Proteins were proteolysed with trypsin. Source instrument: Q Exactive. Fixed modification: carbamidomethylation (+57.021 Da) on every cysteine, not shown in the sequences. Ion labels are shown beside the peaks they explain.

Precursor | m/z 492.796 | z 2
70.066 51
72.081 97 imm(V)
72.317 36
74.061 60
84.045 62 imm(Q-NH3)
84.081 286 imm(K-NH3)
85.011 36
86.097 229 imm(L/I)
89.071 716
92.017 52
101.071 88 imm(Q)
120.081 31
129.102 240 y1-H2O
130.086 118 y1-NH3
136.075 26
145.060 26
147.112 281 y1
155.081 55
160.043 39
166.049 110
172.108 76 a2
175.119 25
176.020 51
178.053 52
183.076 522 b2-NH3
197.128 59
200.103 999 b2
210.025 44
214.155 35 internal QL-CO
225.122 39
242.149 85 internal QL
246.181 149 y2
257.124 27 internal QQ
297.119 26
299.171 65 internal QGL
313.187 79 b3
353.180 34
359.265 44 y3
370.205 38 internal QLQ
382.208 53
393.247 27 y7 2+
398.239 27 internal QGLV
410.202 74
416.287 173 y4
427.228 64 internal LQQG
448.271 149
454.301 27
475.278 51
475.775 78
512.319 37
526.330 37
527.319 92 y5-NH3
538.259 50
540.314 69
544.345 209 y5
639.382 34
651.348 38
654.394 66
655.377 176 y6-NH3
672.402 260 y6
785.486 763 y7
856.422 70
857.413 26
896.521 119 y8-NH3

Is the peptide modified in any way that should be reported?
No, none to report.

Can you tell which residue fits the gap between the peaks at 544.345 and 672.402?
It works out to 128.057, which fits glutamine (Q) (residue mass 128.059).

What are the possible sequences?
#1 AQLQQGLVK, probability 0.99

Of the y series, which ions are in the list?
y1, y2, y3, y4, y5, y6 and y7.

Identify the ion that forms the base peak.
m/z 200.103 corresponds to b2, i.e. the first 2 residues (AQ), charge 1+.